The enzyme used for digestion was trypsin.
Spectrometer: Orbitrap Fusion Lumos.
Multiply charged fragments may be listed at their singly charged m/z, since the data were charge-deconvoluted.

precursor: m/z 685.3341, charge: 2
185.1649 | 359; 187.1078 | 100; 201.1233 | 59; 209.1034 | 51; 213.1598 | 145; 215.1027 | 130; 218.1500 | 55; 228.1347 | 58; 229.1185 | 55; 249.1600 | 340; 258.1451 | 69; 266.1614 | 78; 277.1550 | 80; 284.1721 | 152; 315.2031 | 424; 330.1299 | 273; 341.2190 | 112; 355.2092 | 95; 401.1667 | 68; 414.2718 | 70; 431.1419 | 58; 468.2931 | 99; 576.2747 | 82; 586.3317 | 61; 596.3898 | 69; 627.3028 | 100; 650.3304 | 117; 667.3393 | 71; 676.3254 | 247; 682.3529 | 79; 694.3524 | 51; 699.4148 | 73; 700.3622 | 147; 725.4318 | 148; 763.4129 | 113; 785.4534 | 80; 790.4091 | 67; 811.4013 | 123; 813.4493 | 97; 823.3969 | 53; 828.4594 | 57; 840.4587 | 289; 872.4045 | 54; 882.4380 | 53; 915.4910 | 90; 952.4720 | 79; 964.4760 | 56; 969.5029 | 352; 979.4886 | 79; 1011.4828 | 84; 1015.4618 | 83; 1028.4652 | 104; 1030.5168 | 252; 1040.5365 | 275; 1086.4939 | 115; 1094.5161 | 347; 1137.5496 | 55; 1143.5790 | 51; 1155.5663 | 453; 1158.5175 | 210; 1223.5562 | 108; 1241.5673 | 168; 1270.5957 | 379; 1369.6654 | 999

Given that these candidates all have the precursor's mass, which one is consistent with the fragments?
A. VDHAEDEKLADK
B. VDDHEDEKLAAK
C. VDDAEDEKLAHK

Final answer: C, VDDAEDEKLAHK. Matched b and y ion counts: 4 for A, 7 for B and 16 for C.

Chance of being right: 99%
Marked peaks:
187.11  a2
215.10  b2
266.16  y2-H2O
284.17  y2
330.13  b3
355.21  y3
401.17  b4
431.14  internal-DDAE
468.29  y4
596.39  y5
676.33  precursor-H2O²⁺
725.43  y6
840.46  y7
952.47  y8-NH3
969.50  y8
1015.46  b9
1040.54  y9
1086.49  b10
1137.55  y10-H2O
1155.57  y10
1223.56  b11
1270.60  y11
1369.67  precursor